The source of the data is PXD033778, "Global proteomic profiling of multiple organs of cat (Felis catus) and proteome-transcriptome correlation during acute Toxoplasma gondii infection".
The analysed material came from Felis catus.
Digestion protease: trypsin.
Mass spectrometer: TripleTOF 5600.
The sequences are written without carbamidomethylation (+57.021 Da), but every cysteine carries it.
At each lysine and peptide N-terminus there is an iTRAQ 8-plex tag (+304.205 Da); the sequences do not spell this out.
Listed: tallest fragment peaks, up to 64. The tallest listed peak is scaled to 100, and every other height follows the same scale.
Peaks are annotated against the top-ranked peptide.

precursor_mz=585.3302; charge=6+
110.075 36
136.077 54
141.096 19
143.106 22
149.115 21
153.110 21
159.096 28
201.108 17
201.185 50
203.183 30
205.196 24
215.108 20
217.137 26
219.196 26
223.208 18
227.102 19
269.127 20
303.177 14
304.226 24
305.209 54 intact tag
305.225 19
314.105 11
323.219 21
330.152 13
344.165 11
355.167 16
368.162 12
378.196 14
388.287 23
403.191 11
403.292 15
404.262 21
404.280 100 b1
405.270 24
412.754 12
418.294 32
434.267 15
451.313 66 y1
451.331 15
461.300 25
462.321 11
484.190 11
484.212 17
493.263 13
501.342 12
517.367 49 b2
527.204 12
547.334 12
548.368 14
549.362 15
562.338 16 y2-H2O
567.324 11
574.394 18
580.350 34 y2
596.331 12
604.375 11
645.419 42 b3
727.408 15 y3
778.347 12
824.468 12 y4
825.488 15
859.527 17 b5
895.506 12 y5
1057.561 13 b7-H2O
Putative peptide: VLQVDESIIKPEQEFFTAPFEK
Estimated confidence: 0.90
Modifications: only the fixed ones
Elemental formula: C142[13C]21H256N35[15N]3O46
Theoretical neutral mass: 3505.9477 Da
Mass error: -2.9 ppm
Share of listed intensity explained: 30%
Bonds covered: 9 of 21